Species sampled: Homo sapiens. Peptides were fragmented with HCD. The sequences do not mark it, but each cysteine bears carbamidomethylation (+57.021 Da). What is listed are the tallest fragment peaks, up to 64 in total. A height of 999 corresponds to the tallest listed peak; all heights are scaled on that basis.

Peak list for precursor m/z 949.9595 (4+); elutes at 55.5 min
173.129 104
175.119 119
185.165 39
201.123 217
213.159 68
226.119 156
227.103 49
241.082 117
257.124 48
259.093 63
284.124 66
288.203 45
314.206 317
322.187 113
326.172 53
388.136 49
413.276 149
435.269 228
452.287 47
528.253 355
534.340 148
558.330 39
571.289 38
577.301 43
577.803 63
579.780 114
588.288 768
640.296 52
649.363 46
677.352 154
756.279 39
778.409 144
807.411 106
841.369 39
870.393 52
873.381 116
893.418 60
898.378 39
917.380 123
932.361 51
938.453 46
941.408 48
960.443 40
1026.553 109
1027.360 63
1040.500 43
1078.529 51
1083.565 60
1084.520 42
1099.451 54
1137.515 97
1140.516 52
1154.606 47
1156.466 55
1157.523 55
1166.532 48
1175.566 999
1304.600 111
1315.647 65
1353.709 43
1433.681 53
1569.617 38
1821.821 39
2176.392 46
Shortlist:
  SLLVGGQELEGAQALGPEVQEEEEEPQGDEDVLFR | 99%
Molecular formula: C162H254N42O63
Intensity explained: 70%
Cleavages seen: 18 of 34
Source protein: Mucosal addressin cell adhesion molecule 1 (MADCAM1, Q13477)
Neutral mass: 3795.809 Da
Residues the ladder does not order: S1-L2, G5-E10, Q13-A14, L15-G16, P17-E23, Q27-D29
Peaks accounted for:
m/z 175.119: y1 +R
m/z 322.187: y2 +F
m/z 435.269: y3 +L
m/z 534.340: y4 +V
m/z 649.363: y5 +D
m/z 778.409: y6 +E
m/z 1078.529: y9 +QGD
m/z 1175.566: y10 +P
m/z 588.288: y10²⁺
m/z 1304.600: y11 +E
m/z 1433.681: y12 +E
m/z 1137.515: y19²⁺
m/z 201.123: b2 +SL
m/z 314.206: b3 +L
m/z 413.276: b4 +V
m/z 1026.553: b10
m/z 1083.565: b11 +G
m/z 1154.606: b12 +A
m/z 1353.709: b14 +QA
m/z 579.780: y10-NH3²⁺
m/z 1157.523: y20-NH3²⁺
m/z 452.287: b5-H2O
m/z 173.129: a2
m/z 185.165: internal LV-CO
m/z 213.159: internal LV
m/z 226.119: internal PQ
m/z 227.103: internal PE
m/z 241.082: internal EE-H2O
m/z 257.124: internal GAQ
m/z 259.093: internal EE
m/z 284.124: internal GPE
m/z 326.172: internal PEV
m/z 388.136: internal EEE